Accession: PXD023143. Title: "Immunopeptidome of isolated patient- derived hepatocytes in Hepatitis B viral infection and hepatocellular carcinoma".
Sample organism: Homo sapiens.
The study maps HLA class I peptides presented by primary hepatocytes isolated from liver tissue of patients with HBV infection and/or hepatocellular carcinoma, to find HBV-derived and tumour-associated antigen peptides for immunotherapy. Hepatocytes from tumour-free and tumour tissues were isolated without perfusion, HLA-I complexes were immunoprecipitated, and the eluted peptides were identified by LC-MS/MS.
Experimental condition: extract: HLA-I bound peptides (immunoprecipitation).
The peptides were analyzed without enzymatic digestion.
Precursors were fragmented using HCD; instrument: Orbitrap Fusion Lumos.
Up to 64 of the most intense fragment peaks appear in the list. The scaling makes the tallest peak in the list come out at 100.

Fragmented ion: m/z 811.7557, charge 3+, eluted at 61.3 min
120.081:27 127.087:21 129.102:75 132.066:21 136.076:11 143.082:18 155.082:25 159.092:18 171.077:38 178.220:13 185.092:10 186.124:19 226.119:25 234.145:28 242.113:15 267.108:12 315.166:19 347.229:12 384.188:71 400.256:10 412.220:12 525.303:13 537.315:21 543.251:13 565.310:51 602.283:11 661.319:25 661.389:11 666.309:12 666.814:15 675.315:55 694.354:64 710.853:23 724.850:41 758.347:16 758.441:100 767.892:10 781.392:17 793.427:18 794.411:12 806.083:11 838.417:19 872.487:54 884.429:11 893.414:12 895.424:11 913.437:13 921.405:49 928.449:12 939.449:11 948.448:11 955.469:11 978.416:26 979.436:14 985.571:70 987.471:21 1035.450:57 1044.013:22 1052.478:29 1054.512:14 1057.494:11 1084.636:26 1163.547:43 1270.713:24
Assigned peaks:
y8 758.441
y1-H2O 129.102
y10 985.571
b10 1035.450
b12++ 675.315
y9 872.487
b8 921.405
b11 1163.547
b13++ 724.850
y2 234.145
b9 978.416
y11 1084.636
y12 1270.713
b20++ 1044.013
b19++ 987.471
int(GK) 186.124
b15++ 838.417
int(SGGL) 315.166
imm. W 159.092
b14++ 781.392
b7 758.347
int(PSG) 242.113
b12-H2O++ iso1 666.814
b5 543.251
int(PSGGLI) 525.303
y3 347.229
a8 893.414
int(INPS) 412.220
b12-H2O++ 666.309
y7 661.389
imm. Y 136.076
precursor-NH3+++ 806.083
int(PS) 185.092
Suggested sequence: VDRGDNTYGGKWVINPSGGLISK
P(correct): 0.99
Elemental formula: C107H169N31O34; Mass error: +0.2 ppm; Explained intensity: 59%; Backbone bonds with an ion: 14 of 22; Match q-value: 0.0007; Organism: Homo sapiens; Measured neutral mass: 2432.245 Da; Order not fixed by the main ion series: V1-D5, N6-T7, S17-G19, S22-K23